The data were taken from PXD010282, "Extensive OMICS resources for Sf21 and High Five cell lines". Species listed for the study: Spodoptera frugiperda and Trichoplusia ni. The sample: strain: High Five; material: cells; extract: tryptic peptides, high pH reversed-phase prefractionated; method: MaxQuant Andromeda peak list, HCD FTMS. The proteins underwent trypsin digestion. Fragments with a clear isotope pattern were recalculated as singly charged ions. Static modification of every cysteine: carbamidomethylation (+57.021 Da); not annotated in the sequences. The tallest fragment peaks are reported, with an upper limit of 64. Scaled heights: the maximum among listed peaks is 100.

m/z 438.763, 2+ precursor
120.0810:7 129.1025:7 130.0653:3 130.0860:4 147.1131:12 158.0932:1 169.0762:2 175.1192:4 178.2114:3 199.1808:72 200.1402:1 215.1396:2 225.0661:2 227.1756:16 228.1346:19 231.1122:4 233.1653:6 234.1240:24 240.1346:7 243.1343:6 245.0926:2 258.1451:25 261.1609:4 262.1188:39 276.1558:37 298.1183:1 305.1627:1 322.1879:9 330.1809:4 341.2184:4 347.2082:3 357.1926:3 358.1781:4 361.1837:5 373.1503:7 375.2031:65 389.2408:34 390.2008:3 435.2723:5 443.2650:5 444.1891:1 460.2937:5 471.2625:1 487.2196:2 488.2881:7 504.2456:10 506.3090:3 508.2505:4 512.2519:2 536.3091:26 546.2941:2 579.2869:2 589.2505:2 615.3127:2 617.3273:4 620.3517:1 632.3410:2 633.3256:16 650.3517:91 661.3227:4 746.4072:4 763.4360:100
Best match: ILNFIEK (0.95)
Chemical formula: C42H69N9O11
Backbone bonds with an ion: 6 of 6
Measured neutral mass: 875.511 Da
Fragment ions:
763.4360,y6
650.3517,y5
199.1808,a2
375.2031,internal-LNF
262.1188,internal-NF
276.1558,y2
389.2408,y3
536.3091,y4
258.1451,y2-H2O
234.1240,internal-NF-CO
228.1346,internal-LN
633.3256,y5-NH3
227.1756,b2
147.1131,y1
504.2456,internal-NFIE
120.0810,imm. F
129.1025,y1-H2O
488.2881,b4
243.1343,internal-IE
233.1653,internal-FI-CO
460.2937,a4
261.1609,internal-FI
746.4072,y6-NH3
130.0860,y1-NH3
341.2184,b3
390.2008,internal-FIE
215.1396,internal-IE-CO
632.3410,y5-H2O
200.1402,internal-LN-CO
471.2625,b4-NH3